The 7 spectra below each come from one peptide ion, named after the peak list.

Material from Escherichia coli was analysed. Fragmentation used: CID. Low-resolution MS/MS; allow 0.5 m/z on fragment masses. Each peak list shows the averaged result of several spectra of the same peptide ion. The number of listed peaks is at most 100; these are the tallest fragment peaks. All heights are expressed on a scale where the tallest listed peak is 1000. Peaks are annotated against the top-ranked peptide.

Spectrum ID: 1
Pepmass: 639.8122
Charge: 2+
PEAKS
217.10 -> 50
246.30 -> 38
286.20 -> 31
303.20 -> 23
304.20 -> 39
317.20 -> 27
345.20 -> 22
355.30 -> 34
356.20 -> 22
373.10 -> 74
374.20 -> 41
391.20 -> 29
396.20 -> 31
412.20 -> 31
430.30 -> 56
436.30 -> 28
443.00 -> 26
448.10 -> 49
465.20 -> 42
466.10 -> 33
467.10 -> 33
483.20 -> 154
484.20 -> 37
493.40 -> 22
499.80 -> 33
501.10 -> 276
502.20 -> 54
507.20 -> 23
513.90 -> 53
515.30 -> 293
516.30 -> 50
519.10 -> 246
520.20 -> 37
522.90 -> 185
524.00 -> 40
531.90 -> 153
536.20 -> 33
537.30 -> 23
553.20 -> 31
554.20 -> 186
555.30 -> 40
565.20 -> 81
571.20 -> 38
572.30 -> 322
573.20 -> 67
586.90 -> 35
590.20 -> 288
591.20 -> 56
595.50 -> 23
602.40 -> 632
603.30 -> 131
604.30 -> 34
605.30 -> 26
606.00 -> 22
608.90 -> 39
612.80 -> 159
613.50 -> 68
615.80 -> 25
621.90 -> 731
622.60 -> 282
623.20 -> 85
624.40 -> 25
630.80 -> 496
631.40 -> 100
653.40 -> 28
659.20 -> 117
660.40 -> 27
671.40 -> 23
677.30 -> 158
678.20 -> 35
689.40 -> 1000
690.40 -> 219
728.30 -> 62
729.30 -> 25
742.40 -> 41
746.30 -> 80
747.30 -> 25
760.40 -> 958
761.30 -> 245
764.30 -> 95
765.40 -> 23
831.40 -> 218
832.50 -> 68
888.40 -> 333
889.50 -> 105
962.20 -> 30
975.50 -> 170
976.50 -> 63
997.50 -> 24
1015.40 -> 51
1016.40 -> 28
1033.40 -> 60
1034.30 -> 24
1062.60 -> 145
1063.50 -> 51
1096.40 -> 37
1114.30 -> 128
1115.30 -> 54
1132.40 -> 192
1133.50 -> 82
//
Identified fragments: 217.10 b2, 246.30 y2, 304.20 b3, 317.20 y3, 373.10 b4-H2O, 391.20 b4, 448.10 b5, 501.10 b6-H2O, 515.30 y5, 516.30 y5 M+1, 519.10 b6, 520.20 b6 M+1, 522.90 y12-H2O(2+), 531.90 y12(2+), 572.30 b7-H2O, 573.20 b7-H2O M+1, 590.20 b7, 591.20 b7 M+1, 602.40 y6, 603.30 y6 M+1, 630.80 precursor-H2O(2+), 659.20 b8-H2O, 671.40 y7-H2O, 677.30 b8, 678.20 b8 M+1, 689.40 y7, 690.40 y7 M+1, 742.40 y8-H2O, 746.30 b9-H2O, 747.30 b9-H2O M+1, 760.40 y8, 761.30 y8 M+1, 764.30 b9, 765.40 b9 M+1, 831.40 y9, 832.50 y9 M+1, 888.40 y10, 889.50 y10 M+1, 975.50 y11, 976.50 y11 M+1, 1015.40 b12-H2O, 1016.40 b12-H2O M+1, 1033.40 b12, 1034.30 b12 M+1, 1062.60 y12, 1063.50 y12 M+1, 1132.40 b13, 1133.50 b13 M+1
Proposed sequence: TDSSGAASSPTAVK 0.99
Formula: C51H87N15O23
Protein's organism: Escherichia coli
Residues whose order the peaks leave open: T1-D2, P10-T11

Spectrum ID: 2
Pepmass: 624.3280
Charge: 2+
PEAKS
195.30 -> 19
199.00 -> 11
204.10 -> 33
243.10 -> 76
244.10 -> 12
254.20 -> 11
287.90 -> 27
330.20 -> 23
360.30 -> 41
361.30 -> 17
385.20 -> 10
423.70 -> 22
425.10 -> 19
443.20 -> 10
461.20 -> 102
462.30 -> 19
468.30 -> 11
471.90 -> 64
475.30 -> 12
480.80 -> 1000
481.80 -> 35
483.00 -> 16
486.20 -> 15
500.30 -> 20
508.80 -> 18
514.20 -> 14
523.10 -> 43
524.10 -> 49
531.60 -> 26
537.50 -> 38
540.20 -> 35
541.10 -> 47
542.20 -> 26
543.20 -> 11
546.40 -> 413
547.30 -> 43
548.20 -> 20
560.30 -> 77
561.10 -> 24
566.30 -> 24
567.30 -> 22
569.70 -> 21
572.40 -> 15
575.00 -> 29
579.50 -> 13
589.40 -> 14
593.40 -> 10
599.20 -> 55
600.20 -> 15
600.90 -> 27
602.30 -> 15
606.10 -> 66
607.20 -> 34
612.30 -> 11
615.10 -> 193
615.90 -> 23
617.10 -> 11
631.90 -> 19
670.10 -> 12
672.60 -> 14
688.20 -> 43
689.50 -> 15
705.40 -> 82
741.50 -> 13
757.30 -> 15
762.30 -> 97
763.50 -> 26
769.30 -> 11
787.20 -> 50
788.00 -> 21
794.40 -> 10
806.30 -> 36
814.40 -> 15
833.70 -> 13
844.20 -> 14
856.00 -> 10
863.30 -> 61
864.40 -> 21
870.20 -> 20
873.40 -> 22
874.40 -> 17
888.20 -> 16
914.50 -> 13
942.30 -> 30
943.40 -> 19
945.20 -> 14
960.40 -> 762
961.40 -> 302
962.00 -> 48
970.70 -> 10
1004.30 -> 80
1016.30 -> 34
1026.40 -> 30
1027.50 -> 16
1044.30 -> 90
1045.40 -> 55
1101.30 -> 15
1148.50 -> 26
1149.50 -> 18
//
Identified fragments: 204.10 y2, 287.90 b3, 360.30 y4, 461.20 y5, 462.30 y5 M+1, 480.80 y10(2+), 546.40 y11(2+), 560.30 y6, 599.20 b6-H2O, 600.20 b6-H2O M+1, 615.10 precursor-H2O(2+), 688.20 b7, 762.30 y8, 787.20 b8, 863.30 y9, 864.40 y9 M+1, 870.20 b9-H2O, 960.40 y10, 961.40 y10 M+1, 1026.40 b11-H2O, 1027.50 b11-H2O M+1, 1044.30 b11, 1045.40 b11 M+1, 1148.50 y12, 1149.50 y12 M+1
Proposed sequence: VGMPTMAVTGVGK 0.99
Formula: C53H94N14O16S2
Protein's organism: Escherichia coli
Residues whose order the peaks leave open: M6-A7, G10-V11, G12-K13

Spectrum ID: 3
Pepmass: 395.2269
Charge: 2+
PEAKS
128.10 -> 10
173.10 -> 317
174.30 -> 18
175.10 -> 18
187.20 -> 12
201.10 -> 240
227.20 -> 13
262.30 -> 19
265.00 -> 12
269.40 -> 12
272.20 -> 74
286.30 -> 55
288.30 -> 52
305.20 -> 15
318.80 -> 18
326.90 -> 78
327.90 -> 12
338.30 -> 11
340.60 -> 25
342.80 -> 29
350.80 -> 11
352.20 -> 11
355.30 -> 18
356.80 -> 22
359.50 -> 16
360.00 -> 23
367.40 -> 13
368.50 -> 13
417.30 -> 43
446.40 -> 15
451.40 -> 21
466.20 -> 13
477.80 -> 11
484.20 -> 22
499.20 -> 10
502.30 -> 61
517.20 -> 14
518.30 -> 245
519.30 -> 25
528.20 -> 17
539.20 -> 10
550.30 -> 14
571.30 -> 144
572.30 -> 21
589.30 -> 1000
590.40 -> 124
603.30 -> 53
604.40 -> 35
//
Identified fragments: 173.10 a2, 201.10 b2, 272.20 b3, 288.30 y2, 417.30 y3, 484.20 b5-H2O, 502.30 b5, 518.30 y4, 519.30 y4 M+1, 571.30 y5-H2O, 589.30 y5, 590.40 y5 M+1
Proposed sequence: SLATELR 0.99
Formula: C33H60N10O12
Protein's organism: Escherichia coli
Residues whose order the peaks leave open: S1-L2, L6-R7

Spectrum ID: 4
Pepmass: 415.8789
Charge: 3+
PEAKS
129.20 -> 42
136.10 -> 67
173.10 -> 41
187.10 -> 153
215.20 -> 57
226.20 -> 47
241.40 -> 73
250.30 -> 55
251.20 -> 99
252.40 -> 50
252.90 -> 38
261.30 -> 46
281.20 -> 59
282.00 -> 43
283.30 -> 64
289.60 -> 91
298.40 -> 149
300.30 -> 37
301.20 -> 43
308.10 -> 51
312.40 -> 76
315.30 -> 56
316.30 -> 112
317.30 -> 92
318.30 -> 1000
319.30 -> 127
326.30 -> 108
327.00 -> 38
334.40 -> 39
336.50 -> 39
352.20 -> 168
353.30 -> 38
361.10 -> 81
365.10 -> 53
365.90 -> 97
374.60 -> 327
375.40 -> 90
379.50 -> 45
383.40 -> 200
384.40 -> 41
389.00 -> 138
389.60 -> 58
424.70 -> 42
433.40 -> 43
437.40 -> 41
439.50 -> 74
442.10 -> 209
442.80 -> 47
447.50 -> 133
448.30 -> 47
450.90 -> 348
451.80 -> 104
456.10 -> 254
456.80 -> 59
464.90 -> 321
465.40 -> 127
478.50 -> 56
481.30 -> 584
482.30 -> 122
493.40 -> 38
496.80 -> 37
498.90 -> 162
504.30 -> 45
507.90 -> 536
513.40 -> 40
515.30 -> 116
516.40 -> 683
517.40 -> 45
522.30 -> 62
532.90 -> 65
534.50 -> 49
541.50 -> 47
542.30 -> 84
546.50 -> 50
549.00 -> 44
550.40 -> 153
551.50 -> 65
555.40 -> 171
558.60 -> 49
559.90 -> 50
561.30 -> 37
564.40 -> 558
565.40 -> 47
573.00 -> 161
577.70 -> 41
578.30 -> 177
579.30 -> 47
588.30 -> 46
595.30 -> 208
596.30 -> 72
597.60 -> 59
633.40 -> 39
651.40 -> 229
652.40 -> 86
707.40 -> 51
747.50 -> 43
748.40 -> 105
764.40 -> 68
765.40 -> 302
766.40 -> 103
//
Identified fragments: 136.10 imm Y, 187.10 a2, 215.20 b2, 298.40 y5(2+), 318.30 y3, 326.30 b6(2+), 352.20 b3, 353.30 b3 M+1, 383.40 b7(2+), 464.90 b8(2+), 481.30 y4, 482.30 y4 M+1, 516.40 y9(2+), 522.30 b5, 550.40 b10(2+), 573.00 y10(2+), 578.30 y5-NH3, 579.30 y5-NH3 M+1, 595.30 y5, 596.30 y5 M+1, 651.40 b6, 652.40 b6 M+1, 765.40 b7, 766.40 b7 M+1
Proposed sequence: TIHLGENYGNK 0.99
Formula: C54H84N16O18
Protein's organism: Escherichia coli
Residues whose order the peaks leave open: L4-G5, G9-N10

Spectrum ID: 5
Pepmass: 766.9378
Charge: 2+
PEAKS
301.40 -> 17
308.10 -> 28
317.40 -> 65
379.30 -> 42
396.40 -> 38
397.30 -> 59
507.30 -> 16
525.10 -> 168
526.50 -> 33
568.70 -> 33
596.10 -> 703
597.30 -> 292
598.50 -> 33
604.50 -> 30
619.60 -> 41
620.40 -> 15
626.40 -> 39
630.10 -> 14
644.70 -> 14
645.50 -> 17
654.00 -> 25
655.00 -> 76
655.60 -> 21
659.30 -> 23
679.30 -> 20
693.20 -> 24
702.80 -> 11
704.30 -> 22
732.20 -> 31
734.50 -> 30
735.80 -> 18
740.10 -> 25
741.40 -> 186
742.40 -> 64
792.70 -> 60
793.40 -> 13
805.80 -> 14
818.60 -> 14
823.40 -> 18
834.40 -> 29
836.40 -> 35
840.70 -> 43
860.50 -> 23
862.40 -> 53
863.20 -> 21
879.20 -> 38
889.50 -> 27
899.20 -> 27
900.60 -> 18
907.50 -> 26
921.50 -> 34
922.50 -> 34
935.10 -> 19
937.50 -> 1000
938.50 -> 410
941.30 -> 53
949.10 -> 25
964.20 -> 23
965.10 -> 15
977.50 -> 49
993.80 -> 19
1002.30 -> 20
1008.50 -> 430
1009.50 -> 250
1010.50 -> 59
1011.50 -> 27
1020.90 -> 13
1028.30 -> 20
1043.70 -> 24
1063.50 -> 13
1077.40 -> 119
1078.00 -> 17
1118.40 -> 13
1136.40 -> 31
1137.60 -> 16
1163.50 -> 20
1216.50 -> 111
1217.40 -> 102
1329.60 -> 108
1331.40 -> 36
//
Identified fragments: 308.10 b3-H2O, 379.30 b4-H2O, 397.30 b4, 525.10 b5, 596.10 b6, 626.40 y6, 655.00 y13(2+), 693.20 b7, 741.40 y7, 742.40 y7 M+1, 889.50 b9-H2O, 907.50 b9, 937.50 y9, 938.50 y9 M+1, 1008.50 y10, 1009.50 y10 M+1, 1216.50 b12, 1217.40 b12 M+1, 1329.60 b13
Proposed sequence: Q(pyro)LTAQAPVDPIVLGK 0.99
Formula: C70H117N17O21
Protein's organism: Escherichia coli
Residues whose order the peaks leave open: Q1-L2, T3-A4, P10-V12, G14-K15

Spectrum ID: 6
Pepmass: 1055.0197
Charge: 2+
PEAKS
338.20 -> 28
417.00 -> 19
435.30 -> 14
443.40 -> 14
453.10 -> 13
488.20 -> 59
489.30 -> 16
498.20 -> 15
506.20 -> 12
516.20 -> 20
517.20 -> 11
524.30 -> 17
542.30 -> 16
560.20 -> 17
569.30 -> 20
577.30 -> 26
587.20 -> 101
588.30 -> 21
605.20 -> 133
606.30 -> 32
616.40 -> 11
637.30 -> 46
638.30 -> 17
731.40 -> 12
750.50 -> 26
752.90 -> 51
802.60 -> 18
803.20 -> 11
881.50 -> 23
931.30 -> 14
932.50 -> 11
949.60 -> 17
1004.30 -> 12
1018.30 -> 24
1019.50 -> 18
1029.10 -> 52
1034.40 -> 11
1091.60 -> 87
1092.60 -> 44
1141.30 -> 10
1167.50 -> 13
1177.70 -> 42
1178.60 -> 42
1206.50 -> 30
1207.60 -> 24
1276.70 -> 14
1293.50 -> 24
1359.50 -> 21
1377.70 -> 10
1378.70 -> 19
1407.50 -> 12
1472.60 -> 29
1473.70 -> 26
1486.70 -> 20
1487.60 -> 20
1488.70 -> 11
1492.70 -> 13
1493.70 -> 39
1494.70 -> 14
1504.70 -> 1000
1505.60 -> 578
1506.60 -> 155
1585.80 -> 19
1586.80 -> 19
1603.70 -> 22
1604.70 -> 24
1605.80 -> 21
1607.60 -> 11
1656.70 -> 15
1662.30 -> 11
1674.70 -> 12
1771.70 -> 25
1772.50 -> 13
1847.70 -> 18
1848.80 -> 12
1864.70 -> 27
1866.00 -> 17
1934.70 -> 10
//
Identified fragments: 338.20 y2, 488.20 b5-H2O, 489.30 b5-H2O M+1, 577.30 a6, 587.20 b6-H2O, 588.30 b6-H2O M+1, 605.20 b6, 606.30 b6 M+1, 637.30 y5, 638.30 y5 M+1, 750.50 y6, 752.90 y13(2+), 881.50 y7, 1018.30 b10, 1091.60 y9, 1092.60 y9 M+1, 1206.50 y10, 1207.60 y10 M+1, 1293.50 y11, 1359.50 b13, 1472.60 b14, 1473.70 b14 M+1, 1487.60 y13-NH3, 1488.70 y13-NH3 M+1, 1504.70 y13, 1505.60 y13 M+1, 1603.70 y14, 1604.70 y14 M+1
Proposed sequence: TFADAVPNSDPLMILADYR 0.99
Formula: C94H145N23O30S
Protein's organism: Escherichia coli
Residues whose order the peaks leave open: T1-A5, P7-N8, P11-L12, L15-D17, Y18-R19

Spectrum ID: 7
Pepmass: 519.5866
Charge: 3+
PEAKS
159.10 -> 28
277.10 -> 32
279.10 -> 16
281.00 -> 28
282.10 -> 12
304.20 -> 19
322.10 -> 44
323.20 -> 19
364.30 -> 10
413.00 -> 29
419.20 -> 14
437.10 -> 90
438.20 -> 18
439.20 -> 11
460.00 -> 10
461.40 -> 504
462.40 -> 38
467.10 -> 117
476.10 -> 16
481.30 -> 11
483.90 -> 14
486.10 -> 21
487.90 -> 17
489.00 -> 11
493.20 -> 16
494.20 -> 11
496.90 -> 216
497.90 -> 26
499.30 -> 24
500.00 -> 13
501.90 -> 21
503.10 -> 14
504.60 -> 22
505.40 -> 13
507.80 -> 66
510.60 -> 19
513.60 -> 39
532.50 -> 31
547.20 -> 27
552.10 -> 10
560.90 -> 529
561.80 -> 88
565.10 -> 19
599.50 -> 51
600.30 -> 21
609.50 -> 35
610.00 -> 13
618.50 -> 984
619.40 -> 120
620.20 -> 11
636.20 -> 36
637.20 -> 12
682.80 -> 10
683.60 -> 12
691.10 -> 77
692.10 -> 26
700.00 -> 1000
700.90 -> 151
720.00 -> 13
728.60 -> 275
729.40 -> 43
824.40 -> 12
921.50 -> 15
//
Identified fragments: 159.10 b2, 322.10 b3, 437.10 b4, 438.20 b4 M+1, 461.40 y8(2+), 467.10 y13(3+), 496.90 y9(2+), 499.30 b11-H2O(2+), 513.60 precursor-H2O(3+), 532.50 y10(2+), 547.20 b6-H2O, 560.90 y11(2+), 618.50 y12(2+), 636.20 b7, 637.20 b7 M+1, 700.00 y13(2+), 728.60 y14(2+)
Proposed sequence: TGYDGAAPPKGETHR 0.99
Formula: C66H101N21O23
Protein's organism: Escherichia coli
Residues whose order the peaks leave open: P8-R15